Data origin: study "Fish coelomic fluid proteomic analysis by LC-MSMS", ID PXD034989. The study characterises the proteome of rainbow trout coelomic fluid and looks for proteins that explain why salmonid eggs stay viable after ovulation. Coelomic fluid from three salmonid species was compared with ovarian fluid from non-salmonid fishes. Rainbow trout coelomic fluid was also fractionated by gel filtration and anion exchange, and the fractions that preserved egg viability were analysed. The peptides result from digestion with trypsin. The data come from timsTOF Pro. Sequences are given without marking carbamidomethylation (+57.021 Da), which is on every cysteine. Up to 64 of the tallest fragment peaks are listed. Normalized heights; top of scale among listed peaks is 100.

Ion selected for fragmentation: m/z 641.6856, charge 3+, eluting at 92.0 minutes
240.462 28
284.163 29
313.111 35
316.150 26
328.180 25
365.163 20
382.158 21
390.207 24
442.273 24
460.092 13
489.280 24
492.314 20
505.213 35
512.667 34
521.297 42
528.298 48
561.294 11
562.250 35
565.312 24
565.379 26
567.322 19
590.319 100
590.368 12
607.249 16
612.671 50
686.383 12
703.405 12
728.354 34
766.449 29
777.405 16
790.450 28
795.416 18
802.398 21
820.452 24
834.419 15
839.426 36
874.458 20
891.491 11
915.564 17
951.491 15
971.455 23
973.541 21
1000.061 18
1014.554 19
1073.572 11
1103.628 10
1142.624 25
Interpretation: VDLLDTYIVTSITVTNR
Confidence: 0.90
Modifications: none
Calculated monoisotopic mass: 1922.0361 Da
Mass error: -0.6 ppm
Backbone bonds with an ion: 8 of 16
Neutral mass: 1922.035 Da
Fragment matches: 390.207 = y3 +TNR, 489.280 = y4 +V, 590.319 = y5 +T, 703.405 = y6 +I, 790.450 = y7 +S, 891.491 = y8 +T, 1103.628 = y10 +IV, 328.180 = b3 +VDL, 686.383 = y6-NH3, 874.458 = y8-NH3, 973.541 = y9-NH3, 802.398 = b7-H2O, 1014.554 = b9-H2O